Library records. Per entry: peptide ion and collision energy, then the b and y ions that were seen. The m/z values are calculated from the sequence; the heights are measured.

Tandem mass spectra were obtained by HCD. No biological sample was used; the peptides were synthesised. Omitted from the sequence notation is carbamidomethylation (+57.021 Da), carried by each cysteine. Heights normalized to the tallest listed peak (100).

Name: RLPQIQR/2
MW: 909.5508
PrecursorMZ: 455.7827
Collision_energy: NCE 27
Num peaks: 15
175.1190 100 y1
248.1555 7 b4^2
270.1924 34 b2
303.1775 4 y2
304.6976 13 b5^2
321.1901 21 y5^2
368.7269 5 b6^2
377.7321 5 y6^2
416.2616 6 y3
495.3038 42 b4
544.3202 3 y4
608.3879 45 b5
641.3729 81 y5
736.4464 83 b6
754.4570 59 y6

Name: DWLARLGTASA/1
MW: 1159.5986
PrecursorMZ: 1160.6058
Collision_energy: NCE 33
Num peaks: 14
302.1135 26 b2
415.1976 21 b3
486.2347 7 b4
519.2773 3 y6
642.3358 15 b5
675.3784 4 y7
746.4155 4 y8
755.4199 3 b6
812.4413 1 b7
859.4996 4 y9
913.4890 2 b8
984.5261 3 b9
1045.5789 100 y10
1071.5582 5 b10

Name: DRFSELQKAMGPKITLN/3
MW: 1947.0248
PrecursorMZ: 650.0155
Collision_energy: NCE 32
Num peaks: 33
133.0608 93 y1
246.1448 31 y2
272.1353 8 b2
318.1428 3 b5^2
347.1925 7 y3
374.6848 4 b6^2
419.2037 3 b3
438.7141 3 b7^2
460.2766 3 y4
502.7616 5 b8^2
506.2358 7 b4
536.8128 9 y10^2
538.2802 79 b9^2
603.8004 21 b10^2
632.3112 19 b11^2
635.2784 74 b5
680.8375 6 b12^2
685.4243 19 y6
742.4457 37 y7
744.8850 57 b13^2
748.3624 74 b6
801.4271 38 b14^2
838.9556 2 y15^2
851.9509 38 b15^2
873.4863 31 y8
876.4210 100 b7
908.4929 33 b16^2
944.5234 30 y9
1004.5160 16 b8
1072.6183 9 y10
1075.5531 5 b9
1206.5936 5 b10
1263.6150 4 b11

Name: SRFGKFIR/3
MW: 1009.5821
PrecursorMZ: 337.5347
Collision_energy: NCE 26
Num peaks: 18
175.1190 19 y1
218.1394 14 y3^2
244.1404 14 b2
282.1868 3 y4^2
288.2030 47 y2
288.6663 5 b5^2
310.6976 1 y5^2
362.2005 12 b6^2
384.2318 4 y6^2
391.2088 7 b3
418.7425 2 b7^2
435.2714 100 y3
448.2303 55 b4
462.2823 1 y7^2
563.3664 3 y4
576.3253 28 b5
620.3879 2 y5
723.3937 2 b6

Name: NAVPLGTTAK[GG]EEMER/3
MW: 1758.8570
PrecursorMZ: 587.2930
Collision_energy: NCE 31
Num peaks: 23
175.1190 7 y1
186.0873 39 b2
285.1557 38 b3
304.1616 3 y2
435.2020 6 y3
468.2162 3 y6^2
503.7347 2 y7^2
554.2586 2 y8^2
564.2446 8 y4
604.7824 2 y9^2
633.2932 11 y10^2
689.8352 11 y11^2
693.2872 14 y5
738.3616 100 y12^2
787.8958 11 y13^2
793.3799 2 b14^2
823.4143 10 y14^2
935.4251 12 y6
1006.4622 11 y7
1107.5099 10 y8
1208.5576 5 y9
1265.5791 20 y10
1378.6631 4 y11

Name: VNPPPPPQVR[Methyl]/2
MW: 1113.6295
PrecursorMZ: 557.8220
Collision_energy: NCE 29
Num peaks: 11
214.1186 11 b2
305.6872 6 y5^2
354.2136 31 y6^2
402.7400 38 y7^2
408.2242 1 b4
451.2664 100 y8^2
513.3143 1 y4
610.3671 5 y5
707.4199 23 y6
804.4727 19 y7
901.5254 11 y8

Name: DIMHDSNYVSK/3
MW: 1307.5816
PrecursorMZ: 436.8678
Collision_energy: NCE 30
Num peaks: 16
147.1128 49 y1
229.1183 16 b2
234.1448 100 y2
248.6419 4 y4^2
333.2133 39 y3
475.2223 61 y8^2
496.2766 16 y4
497.2177 2 b4
540.7426 36 y9^2
610.3195 4 y5
612.2446 8 b5
697.3515 11 y6
699.2767 12 b6
812.3785 40 y7
949.4374 13 y8
976.3829 2 b8

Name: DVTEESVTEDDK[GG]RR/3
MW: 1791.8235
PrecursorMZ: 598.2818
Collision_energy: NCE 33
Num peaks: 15
175.1190 2 y1
215.1026 12 b2
287.1826 5 y3^2
316.1503 2 b3
344.6961 3 y4^2
402.2096 2 y5^2
466.7309 2 y6^2
517.2547 6 y7^2
566.7889 6 y8^2
573.3580 3 y3
610.3049 22 y9^2
674.8262 31 y10^2
688.3849 3 y4
739.3475 26 y11^2
789.8713 100 y12^2